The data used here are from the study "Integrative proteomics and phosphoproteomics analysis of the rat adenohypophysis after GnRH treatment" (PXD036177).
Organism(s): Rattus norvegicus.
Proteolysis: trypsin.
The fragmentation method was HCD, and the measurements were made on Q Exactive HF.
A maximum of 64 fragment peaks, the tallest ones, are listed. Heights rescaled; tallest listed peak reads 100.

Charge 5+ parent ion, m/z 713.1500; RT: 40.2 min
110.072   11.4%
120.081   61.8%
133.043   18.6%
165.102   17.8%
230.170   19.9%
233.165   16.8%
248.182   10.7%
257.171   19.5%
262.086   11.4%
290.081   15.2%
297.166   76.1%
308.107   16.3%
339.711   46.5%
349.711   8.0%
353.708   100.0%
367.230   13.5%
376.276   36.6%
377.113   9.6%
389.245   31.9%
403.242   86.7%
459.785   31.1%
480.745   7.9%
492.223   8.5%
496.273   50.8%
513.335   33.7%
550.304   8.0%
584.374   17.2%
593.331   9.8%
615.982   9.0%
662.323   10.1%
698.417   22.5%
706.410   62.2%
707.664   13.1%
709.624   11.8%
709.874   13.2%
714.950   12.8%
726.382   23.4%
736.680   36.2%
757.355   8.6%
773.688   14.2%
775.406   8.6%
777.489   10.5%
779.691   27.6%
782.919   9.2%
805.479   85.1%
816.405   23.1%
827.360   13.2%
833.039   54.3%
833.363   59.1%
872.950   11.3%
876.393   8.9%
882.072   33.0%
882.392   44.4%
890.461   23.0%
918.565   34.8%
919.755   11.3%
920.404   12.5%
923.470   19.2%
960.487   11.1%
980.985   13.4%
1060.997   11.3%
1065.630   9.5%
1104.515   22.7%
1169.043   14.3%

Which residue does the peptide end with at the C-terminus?
K (lysine).

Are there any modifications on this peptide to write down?
Yes, the following: a TMT 6/10/11-plex tag on the N-terminus, carbamidomethylation on C8, carbamidomethylation on C11, carbamidomethylation on C16, carbamidomethylation on C19 and a TMT 6/10/11-plex tag on K25.

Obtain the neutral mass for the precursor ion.
By the relation M = (m/z − 1.00728) × 5, M is 3560.714 Da.

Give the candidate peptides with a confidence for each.
[TMT6plex]-HEPLVLFC[Carbamidomethyl]ESC[Carbamidomethyl]DTLTC[Carbamidomethyl]RDC[Carbamidomethyl]QLNAHK[TMT6plex]
Confidence in the match: 99%

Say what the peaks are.
110.072 = imm. H, 120.081 = imm. F, 133.043 = imm. C(cam), 230.170 = tag ion, 257.171 = y2^2+, 262.086 = int TC[Carbamidomethyl], 290.081 = int C[Carbamidomethyl]E, 297.166 = b3^2+, 308.107 = int FC[Carbamidomethyl], 349.711 = y4^2+, 353.708 = b4^2+, 367.230 = b1, 376.276 = y1, 377.113 = int C[Carbamidomethyl]ES, 403.242 = b5^2+, 459.785 = b6^2+, 496.273 = b2, 513.335 = y2, 550.304 = y7^2+, 584.374 = y3, 593.331 = b3, 615.982 = y13^3+, 698.417 = y4, 706.410 = b4, 707.664 = y15^3+, 736.680 = y16^3+, 777.489 = a5, 779.691 = y17^3+, 805.479 = b5, 816.405 = y11^2+, 833.039 = y18^3+, 872.950 = y12^2+, 918.565 = b6, 919.755 = y20^3+, 923.470 = y13^2+, 980.985 = y14^2+, 1060.997 = y15^2+, 1065.630 = b7, 1104.515 = y16^2+, 1169.043 = y17^2+

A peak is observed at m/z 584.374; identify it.
The peak at m/z 584.374 belongs to y3, i.e. the last 3 residues (AHK), charge 1+.

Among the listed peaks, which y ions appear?
y1, y2, y3, y4, y7, y11, y12, y13, y14, y15, y16, y17, y18 and y20.

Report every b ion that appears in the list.
b1, b2, b3, b4, b5, b6 and b7.

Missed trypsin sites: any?
Yes: after R17 (1 in all).